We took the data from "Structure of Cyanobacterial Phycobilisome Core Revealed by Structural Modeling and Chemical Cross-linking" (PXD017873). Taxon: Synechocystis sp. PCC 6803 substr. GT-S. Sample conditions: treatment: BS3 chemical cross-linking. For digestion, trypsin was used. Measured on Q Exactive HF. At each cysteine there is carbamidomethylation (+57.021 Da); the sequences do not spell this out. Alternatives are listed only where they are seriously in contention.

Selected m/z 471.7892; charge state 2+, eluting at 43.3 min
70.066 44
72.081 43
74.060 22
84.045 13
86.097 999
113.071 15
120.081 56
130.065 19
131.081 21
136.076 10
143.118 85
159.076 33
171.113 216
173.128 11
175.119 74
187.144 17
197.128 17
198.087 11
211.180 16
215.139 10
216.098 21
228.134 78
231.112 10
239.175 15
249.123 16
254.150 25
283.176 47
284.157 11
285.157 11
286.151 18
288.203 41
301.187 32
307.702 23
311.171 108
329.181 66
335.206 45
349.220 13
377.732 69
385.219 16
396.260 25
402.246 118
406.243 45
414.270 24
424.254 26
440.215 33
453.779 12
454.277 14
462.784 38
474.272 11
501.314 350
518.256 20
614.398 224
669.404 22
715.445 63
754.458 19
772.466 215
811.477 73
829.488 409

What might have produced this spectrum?
1) LGGTIVNIR (prob. 99%)

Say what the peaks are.
- 86.097: immonium L/I
- 829.488: y8
- 501.314: y4
- 614.398: y5
- 171.113: b2
- 772.466: y7
- 402.246: y3
- 311.171: b4-H2O
- 143.118: a2
- 228.134: b3
- 175.119: y1
- 811.477: y8-H2O
- 377.732: y7-H2O 2+
- 329.181: b4
- 715.445: y6
- 406.243: y8-H2O 2+
- 72.081: immonium V
- 288.203: y2
- 462.784: precursor-H2O 2+
- 159.076: internal GT
- 301.187: a4
- 424.254: b5-H2O
- 307.702: y5 2+
- 74.060: immonium T
- 216.098: internal GGT
- 131.081: internal GT-CO
- 754.458: y7-H2O
- 187.144: internal TI-CO
- 197.128: internal TI-H2O
- 385.219: y3-NH3
- 349.220: y6-H2O 2+
- 198.087: internal GGT-H2O
- 215.139: internal TI

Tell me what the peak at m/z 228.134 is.
m/z 228.134 = b3; the first 3 residues (LGG), charge 1+.

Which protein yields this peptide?
Phycobilisome 8.9 kDa linker polypeptide, phycocyanin-associated, rod (cpcD, P73202), residues 65 to 73.

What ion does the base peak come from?
The ion immonium L/I gives the peak at m/z 86.097; it corresponds to the immonium ion of leucine or isoleucine.